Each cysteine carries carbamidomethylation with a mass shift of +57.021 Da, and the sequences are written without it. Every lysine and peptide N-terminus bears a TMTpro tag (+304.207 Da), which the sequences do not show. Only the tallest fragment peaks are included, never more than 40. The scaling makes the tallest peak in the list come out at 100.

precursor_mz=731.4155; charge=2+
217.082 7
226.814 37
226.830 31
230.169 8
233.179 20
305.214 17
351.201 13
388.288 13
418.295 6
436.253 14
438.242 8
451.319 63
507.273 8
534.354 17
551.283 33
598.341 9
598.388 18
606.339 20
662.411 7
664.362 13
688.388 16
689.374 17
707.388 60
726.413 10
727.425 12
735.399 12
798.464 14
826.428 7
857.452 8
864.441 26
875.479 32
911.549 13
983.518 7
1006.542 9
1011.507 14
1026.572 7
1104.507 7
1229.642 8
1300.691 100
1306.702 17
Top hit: MDLAEFK
Assignment confidence: favoured, 80%
Runners-up: MDIAEFK, outside chance, 15%
These differ only by I and L, which have the same mass.
Observed mass: 1460.816 Da
Ions assigned (best match):
mz,ion
305.21,intact tag
436.25,b1
451.32,y1
551.28,b2
598.39,y2
664.36,b3
727.43,y3
735.40,b4
798.46,y4
864.44,b5
911.55,y5
983.52,a6
1011.51,b6
1026.57,y6
Another precursor seems to contribute: SDVTPALSEMMQM[+15.9949]K [z=3] - b2 507.27, b3 606.34, b4 707.39, y3 726.41, y4 857.45, b6 875.48

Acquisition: Origin (species): Bdellovibrio bacteriovorus HD100. Sample details: strain: HD100 and K-12 MG1655; material: cell pellet; genotype: wild type; medium: Ca/HEPES buffer. Protease used: trypsin. Instrument | Orbitrap Fusion Lumos.